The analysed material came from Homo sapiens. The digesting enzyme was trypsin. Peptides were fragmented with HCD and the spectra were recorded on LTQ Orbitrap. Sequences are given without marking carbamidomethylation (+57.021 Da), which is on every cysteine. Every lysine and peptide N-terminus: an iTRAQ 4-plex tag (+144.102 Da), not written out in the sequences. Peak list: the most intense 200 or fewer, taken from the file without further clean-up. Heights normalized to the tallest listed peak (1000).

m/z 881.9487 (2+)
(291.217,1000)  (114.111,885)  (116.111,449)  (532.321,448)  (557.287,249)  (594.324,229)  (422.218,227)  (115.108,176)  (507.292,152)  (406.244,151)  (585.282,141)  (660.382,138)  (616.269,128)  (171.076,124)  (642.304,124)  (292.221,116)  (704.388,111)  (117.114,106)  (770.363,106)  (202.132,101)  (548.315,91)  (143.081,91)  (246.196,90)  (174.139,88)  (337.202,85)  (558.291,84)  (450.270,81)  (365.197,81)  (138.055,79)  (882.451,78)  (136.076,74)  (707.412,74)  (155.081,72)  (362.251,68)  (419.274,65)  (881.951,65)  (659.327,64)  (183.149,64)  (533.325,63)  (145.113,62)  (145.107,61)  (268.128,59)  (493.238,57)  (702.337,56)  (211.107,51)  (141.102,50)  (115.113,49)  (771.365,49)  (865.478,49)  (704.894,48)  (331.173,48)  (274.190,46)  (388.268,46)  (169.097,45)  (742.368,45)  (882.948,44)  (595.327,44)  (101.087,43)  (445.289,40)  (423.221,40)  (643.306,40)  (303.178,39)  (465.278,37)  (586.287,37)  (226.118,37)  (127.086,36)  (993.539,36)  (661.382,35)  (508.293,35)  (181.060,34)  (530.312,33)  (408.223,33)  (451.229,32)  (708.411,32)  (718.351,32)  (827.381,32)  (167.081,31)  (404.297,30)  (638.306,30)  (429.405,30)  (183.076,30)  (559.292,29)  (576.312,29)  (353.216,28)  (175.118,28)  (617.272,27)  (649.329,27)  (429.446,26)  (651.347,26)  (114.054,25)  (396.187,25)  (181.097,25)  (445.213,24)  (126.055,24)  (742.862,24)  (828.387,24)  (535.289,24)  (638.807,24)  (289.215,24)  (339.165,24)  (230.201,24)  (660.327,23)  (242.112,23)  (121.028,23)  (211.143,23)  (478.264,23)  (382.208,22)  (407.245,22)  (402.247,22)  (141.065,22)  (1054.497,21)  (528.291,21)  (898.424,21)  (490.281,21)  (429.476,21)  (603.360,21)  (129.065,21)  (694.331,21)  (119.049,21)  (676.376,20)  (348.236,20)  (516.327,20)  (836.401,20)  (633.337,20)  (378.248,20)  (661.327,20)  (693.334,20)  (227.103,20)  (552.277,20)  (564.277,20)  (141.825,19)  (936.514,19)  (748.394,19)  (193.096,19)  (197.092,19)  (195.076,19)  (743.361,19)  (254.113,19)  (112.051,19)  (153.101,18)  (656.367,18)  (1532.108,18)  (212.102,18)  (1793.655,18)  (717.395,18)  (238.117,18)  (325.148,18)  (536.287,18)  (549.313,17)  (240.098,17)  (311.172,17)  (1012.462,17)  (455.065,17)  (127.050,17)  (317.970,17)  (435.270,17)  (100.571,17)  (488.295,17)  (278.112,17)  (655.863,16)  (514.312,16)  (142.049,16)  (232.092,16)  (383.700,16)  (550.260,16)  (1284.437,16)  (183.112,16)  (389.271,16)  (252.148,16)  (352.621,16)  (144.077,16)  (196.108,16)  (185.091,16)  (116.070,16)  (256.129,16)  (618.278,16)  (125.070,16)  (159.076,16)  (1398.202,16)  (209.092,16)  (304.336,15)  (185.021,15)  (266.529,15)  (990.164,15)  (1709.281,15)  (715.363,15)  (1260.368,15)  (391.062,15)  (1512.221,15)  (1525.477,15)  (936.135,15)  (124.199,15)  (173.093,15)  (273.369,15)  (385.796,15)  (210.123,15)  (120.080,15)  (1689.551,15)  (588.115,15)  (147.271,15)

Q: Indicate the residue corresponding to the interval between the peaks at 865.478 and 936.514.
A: gap=71.036; residue=alanine (A); residue mass=71.037

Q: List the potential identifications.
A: GYGYGQGAGTLSTDK (99%)

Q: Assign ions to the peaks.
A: 114.111: reporter | 115.108: reporter | 115.113: reporter | 116.111: reporter | 117.114: reporter | 129.065: int GA | 136.076: Y immonium | 141.065: int GT-H2O | 159.076: int GT | 174.139: a(1) | 202.132: b(1) | 274.190: y(1)-NH3 | 291.217: y(1) | 292.221: y(1) iso1 | 337.202: a(2) | 365.197: b(2) | 406.244: y(2) | 407.245: y(2) iso1 | 422.218: b(3) | 423.221: b(3) iso1 | 507.292: y(3) | 508.293: y(3) iso1 | 557.287: a(4) | 558.291: a(4) iso1 | 559.292: a(4) iso2 | 576.312: y(4)-H2O | 585.282: b(4) | 586.287: b(4) iso1 | 594.324: y(4) | 595.327: y(4) iso1 | 642.304: b(5) | 643.306: b(5) iso1 | 707.412: y(5) | 708.411: y(5) iso1 | 742.368: a(6) | 770.363: b(6) | 771.365: b(6) iso1 | 827.381: b(7) | 828.387: b(7) iso1 | 865.478: y(7) | 881.951: prec^2 | 882.451: prec^2 iso1 | 882.948: prec^2 iso2 | 898.424: b(8) | 936.514: y(8) | 993.539: y(9)

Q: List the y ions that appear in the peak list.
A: y1, y2, y3, y4, y5, y7, y8 and y9.